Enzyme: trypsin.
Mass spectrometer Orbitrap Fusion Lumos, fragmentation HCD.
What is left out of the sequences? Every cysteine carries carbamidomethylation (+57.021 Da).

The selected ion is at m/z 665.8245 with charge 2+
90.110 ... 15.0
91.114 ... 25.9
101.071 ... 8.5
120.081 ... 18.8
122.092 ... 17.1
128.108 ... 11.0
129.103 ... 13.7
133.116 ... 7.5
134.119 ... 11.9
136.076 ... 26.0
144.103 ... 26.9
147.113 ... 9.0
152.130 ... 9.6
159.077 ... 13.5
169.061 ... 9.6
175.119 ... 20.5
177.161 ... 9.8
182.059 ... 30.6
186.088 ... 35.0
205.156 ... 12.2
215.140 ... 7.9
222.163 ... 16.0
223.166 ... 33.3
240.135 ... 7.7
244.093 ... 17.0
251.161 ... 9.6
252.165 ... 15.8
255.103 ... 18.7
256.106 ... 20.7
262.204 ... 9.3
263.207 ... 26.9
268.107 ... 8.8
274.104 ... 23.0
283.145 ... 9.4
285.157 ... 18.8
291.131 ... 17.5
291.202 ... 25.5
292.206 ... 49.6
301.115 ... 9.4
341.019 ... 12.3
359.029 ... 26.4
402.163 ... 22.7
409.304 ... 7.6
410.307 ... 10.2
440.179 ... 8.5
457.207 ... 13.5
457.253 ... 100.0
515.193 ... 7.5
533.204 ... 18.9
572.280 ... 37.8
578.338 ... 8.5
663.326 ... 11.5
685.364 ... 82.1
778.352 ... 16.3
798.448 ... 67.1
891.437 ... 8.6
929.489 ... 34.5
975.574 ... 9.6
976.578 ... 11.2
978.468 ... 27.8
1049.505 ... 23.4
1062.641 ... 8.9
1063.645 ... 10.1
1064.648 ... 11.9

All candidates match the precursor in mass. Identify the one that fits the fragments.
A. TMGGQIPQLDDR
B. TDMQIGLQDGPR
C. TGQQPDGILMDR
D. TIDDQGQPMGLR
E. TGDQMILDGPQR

E

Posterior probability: 99%
Fragment matches: y1 (175.12) | y4 (457.25) | y5 (572.28) | y6 (685.36) | y7 (798.45) | y8 (929.49) | b2 (159.08) | b3 (274.10) | b4 (402.16) | b5 (533.20) | b5-H2O (515.19) | int. GDQ (301.12) | Imm-Q (101.07)